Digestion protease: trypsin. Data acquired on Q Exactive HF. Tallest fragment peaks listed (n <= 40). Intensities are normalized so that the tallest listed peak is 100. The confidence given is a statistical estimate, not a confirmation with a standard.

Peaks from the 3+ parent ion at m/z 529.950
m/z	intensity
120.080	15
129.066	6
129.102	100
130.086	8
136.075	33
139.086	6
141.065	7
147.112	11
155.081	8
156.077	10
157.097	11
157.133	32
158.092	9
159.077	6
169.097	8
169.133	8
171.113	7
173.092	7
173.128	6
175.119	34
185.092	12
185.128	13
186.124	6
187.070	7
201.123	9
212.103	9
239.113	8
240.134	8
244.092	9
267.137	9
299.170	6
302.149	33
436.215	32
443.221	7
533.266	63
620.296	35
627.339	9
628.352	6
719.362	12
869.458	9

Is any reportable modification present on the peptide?
No modification to report.

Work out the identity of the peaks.
y1 175.119
y4 436.215
y5 533.266
y5++ 267.137
y6 620.296
y7 719.362
b2 185.128
b3 299.170
b6 627.339
b8 869.458
y1-NH3 158.092
a2 157.133
int. SP-CO 157.097
int. SP 185.092
int. NE 244.092
int. NEKA 443.221

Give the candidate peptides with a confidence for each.
ALNEKAIEVSPSSSR
Confidence: 99%
Runners-up: none

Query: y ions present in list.
y1, y4, y5, y6 and y7.

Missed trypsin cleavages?
Uncut after K5; total 1.

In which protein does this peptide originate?
RNA binding protein (ABL_01944, A0A117DY33, Aspergillus niger), residues 317 to 331 (other genes whose proteins hold it: 10).

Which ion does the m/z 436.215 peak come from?
Peak at m/z 436.215, assigned y4: the last 4 residues (SSSR), charge 1+.